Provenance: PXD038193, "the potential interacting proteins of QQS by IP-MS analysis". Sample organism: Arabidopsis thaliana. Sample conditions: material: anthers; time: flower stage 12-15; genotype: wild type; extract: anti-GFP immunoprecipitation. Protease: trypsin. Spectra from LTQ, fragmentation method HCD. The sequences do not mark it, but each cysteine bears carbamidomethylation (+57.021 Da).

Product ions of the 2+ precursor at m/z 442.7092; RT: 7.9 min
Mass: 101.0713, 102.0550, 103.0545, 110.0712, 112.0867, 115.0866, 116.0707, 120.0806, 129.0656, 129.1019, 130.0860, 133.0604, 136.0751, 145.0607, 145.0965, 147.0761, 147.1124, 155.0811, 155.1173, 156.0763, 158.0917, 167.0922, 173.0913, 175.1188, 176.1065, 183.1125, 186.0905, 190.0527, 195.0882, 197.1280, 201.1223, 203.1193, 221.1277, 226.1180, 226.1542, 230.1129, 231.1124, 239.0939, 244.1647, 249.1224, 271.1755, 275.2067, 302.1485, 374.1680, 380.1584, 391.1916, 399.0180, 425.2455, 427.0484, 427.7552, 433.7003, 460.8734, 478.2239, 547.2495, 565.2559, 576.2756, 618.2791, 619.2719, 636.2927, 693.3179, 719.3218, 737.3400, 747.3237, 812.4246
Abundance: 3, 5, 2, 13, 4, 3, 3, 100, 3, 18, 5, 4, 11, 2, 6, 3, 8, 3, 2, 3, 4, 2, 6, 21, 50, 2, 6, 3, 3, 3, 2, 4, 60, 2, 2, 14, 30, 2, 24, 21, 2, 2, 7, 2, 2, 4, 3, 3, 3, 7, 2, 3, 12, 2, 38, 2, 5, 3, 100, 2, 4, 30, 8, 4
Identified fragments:
ion	m/z
immonium E	102.0550
immonium R-NH3	112.0867
immonium F	120.0806
internal TA-CO	145.0965
internal TA-H2O	155.0811
y1-NH3	158.0917
internal TA	173.0913
y1	175.1188
a2	221.1277
b2-H2O	231.1124
b2	249.1224
b3-H2O	302.1485
y3-NH3	374.1680
y3	391.1916
precursor-H2O^2	433.7003
y4	478.2239
y5-H2O	547.2495
y5	565.2559
y6-H2O	618.2791
y6-NH3	619.2719
y6	636.2927
y7	737.3400
Likeliest peptide: FTASSSER (confidence 0.99)
Mods: none
Chemical formula: C36H57N11O15
Theoretical neutral mass: 883.4036 Da
Precursor mass error: +0.3 ppm
Bond coverage: 6 of 7
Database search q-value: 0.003
Taxon: Arabidopsis thaliana
Precursor neutral mass: 883.404 Da